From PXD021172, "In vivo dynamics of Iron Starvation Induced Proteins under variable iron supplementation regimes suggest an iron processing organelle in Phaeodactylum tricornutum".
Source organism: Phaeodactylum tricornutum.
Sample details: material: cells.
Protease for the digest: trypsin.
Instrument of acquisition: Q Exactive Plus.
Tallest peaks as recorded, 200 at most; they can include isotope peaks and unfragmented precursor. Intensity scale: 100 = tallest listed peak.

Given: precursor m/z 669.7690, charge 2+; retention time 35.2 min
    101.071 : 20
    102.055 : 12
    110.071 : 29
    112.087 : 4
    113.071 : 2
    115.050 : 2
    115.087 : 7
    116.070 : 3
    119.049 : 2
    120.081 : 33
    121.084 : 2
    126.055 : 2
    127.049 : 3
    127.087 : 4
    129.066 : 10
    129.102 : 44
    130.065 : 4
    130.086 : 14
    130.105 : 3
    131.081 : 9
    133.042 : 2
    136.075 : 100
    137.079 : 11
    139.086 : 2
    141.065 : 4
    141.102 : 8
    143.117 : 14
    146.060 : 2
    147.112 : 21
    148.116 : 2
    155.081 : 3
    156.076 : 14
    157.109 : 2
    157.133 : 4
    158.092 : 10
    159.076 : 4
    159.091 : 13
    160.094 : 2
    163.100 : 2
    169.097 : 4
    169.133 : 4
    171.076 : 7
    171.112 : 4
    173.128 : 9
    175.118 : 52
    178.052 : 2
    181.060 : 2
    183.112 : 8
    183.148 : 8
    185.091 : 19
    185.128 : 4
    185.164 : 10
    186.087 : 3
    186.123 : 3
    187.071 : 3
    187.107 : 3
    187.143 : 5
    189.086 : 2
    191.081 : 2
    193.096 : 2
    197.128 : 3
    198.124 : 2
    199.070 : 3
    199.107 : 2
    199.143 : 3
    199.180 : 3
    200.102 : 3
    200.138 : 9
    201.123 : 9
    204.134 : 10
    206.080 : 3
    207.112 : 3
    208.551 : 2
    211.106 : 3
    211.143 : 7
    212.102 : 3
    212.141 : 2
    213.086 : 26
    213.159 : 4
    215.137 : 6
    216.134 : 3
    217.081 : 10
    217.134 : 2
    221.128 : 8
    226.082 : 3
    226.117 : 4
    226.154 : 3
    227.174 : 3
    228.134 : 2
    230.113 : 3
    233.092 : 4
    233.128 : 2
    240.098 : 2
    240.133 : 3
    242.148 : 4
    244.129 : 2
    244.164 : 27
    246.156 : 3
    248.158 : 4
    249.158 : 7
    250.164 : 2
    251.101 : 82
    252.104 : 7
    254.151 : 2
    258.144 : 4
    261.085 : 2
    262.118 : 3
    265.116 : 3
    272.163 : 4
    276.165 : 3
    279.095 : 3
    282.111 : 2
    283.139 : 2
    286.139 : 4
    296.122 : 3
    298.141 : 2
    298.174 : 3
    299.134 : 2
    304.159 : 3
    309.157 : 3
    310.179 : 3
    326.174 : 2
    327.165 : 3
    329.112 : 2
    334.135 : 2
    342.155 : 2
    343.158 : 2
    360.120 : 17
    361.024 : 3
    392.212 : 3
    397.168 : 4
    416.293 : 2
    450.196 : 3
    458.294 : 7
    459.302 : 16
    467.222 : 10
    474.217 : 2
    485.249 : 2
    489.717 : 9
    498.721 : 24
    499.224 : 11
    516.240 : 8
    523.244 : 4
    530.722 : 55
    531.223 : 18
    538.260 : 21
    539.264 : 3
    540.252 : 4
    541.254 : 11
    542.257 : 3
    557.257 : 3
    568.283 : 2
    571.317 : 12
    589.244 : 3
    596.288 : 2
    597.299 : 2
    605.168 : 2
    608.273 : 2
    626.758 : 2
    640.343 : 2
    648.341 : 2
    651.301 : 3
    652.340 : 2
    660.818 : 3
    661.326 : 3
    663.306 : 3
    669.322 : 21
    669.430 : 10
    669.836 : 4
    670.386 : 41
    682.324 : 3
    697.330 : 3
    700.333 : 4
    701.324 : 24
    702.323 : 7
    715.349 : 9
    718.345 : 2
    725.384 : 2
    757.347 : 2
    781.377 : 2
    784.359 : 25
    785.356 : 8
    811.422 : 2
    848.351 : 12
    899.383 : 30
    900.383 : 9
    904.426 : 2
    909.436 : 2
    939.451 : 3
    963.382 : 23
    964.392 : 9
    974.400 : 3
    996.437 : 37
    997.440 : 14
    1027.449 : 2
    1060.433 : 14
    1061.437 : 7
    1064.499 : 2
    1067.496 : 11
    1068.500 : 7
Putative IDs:
  DYPDM[Oxidation]YAYER (almost certain, 99%)
Molecular formula: C59H79N13O21S
Bond coverage: 8 of 9
Source protein: FMN hydroxy acid dehydrogenase domain-containing protein (PTTT1_LOCUS47036, A0A8J9SF58)
Residues: 365-374
Measured neutral mass: 1337.523 Da
Stretches of unproven order: D1-Y2
Matched peaks:
Y immonium 136.08
a2 251.10
y8^2 530.72
y1 175.12
y8-CH4SO 996.44
y7-CH4SO 899.38
y6-CH4SO 784.36
y5 701.32
y8-CH4SO^2 498.72
y7 963.38
y4 538.26
y8^2 13C 531.22
PDM[Oxidation] internal 360.12
y8 1060.43
y8-CH4SO 13C 997.44
y6 848.35
E immonium 102.06
y8-CH4SO^2 13C 499.22
Y immonium 13C 137.08
y3 467.22
y1-NH3 158.09
y7-CH4SO 13C 900.38
y7 13C 964.39
y6-CH4SO 13C 785.36
y8 13C 1061.44
a2 13C 252.10
y5 13C 702.32
R-NH3 immonium 112.09
y4 13C 539.26
b2 279.10
y2 304.16
y3-NH3 450.20
y5-H2O^2 342.16
b2-H2O 261.09
y1-H2O 157.11